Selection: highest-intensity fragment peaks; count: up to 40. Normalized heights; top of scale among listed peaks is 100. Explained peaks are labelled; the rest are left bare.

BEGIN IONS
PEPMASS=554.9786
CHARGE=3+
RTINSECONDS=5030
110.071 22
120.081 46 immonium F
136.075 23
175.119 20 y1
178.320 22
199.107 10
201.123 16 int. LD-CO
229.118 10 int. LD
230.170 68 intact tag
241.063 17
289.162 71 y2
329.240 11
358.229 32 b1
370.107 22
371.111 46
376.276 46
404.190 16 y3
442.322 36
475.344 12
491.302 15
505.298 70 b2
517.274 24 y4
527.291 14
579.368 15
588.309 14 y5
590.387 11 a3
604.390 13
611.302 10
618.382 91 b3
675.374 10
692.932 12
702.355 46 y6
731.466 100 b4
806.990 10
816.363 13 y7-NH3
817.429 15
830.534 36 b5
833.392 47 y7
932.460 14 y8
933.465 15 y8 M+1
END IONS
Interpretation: (+229.16)-QFILVMNALDNR (prob. 0.99)
Elemental formula: C71[13C]4H124N19[15N]O20S
Calculated monoisotopic mass: 1661.9126 Da
Error: +0.8 ppm
Bonds covered: 11 of 11
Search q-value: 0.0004
Protein match: SUMO-activating enzyme subunit 2 (UBA2, Q9UBT2)
Protein positions: 108-119
Precursor neutral mass: 1661.914 Da

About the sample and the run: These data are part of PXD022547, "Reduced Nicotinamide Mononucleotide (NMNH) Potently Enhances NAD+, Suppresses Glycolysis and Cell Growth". Biological source: Homo sapiens. Digested with trypsin. Tandem mass spectra were obtained on Orbitrap Fusion Lumos by means of HCD fragmentation.